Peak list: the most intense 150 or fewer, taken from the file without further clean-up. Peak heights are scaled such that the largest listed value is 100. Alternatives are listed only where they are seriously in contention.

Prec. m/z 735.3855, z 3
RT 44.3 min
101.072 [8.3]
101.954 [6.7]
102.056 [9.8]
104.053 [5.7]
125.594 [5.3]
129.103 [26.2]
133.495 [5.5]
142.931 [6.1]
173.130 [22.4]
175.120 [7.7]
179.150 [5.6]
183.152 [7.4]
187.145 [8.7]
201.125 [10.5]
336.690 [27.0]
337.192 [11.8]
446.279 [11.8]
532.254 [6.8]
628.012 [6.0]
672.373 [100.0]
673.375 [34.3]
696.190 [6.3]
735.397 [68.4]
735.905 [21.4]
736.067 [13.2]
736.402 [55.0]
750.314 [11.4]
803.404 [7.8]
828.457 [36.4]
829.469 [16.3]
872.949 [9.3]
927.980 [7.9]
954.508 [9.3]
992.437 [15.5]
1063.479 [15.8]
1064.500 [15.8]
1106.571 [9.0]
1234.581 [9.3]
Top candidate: SIPFFNEDLEALGVPETVAR
P(correct): 0.90
PTMs: none
Calculated monoisotopic mass: 2203.1161 Da
Precursor error: +8.4 ppm
Cleavages seen: 5 of 19
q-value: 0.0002
Residues the ladder does not order: S1-I2, P3-L12, G13-V14, P15-E16, T17-A19
Marked peaks: 102.06 (E immonium); 173.13 (a2); 175.12 (y1); 201.13 (b2); 336.69 (y6²⁺); 337.19 (y6²⁺+i); 446.28 (y4); 672.37 (y6); 673.38 (y6+i); 750.31 (internal PFFNED); 828.46 (y8)

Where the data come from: Sample from Acididesulfobacillus acetoxydans. Recorded for this sample: strain: DSM 29876; material: cells; medium: anoxic basal medium with glycerol and yeast extract; time: mid-exponential phase; treatment: nitrate as electron acceptor (20 mM nitrate). The sample was digested using trypsin. Setup: Orbitrap Exploris 480, HCD.